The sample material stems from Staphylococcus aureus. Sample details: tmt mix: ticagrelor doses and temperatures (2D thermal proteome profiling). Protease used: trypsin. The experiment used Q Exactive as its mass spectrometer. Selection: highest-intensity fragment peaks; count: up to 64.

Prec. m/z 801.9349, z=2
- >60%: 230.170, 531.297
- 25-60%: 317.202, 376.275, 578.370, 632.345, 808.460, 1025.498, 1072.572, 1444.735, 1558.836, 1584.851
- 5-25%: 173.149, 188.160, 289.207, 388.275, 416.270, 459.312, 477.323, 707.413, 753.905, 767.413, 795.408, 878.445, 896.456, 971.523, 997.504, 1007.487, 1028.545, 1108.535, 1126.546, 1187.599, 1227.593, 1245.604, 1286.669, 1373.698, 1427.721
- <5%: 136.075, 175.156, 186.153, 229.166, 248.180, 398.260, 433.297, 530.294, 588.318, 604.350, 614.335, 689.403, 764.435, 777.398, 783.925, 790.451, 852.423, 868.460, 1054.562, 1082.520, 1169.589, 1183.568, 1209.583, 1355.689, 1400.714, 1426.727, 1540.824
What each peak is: 376.275 y1, 477.323 y2, 578.370 y3, 707.413 y4, 808.460 y5, 971.523 y6, 1072.572 y7, 1187.599 y8, 1286.669 y9, 317.202 b1, 416.270 b2, 531.297 b3, 632.345 b4, 795.408 b5, 896.456 b6, 1025.498 b7, 1126.546 b8, 1227.593 b9, 459.312 y2-H2O, 689.403 y4-H2O, 790.451 y5-H2O, 1054.562 y7-H2O, 1169.589 y8-H2O, 398.260 b2-H2O, 614.335 b4-H2O, 777.398 b5-H2O, 878.445 b6-H2O, 1007.487 b7-H2O, 1108.535 b8-H2O, 1209.583 b9-H2O, 289.207 a1, 388.275 a2, 604.350 a4, 767.413 a5, 868.460 a6, 997.504 a7, 136.075 Imm-Y, 230.170 whole tag
Ranked matches: {"[TMT6plex]-SVDTYTETTK[TMT6plex]": 0.99}
PTMs: a TMT 6/10/11-plex tag on the N-terminus and a TMT 6/10/11-plex tag on K10
Chemical formula: C64[13C]8H117N13[15N]2O25
Monoisotopic mass: 1601.8554 Da
Share of listed intensity explained: 79%
Bond coverage: 9 of 9
Residues the ladder does not order: none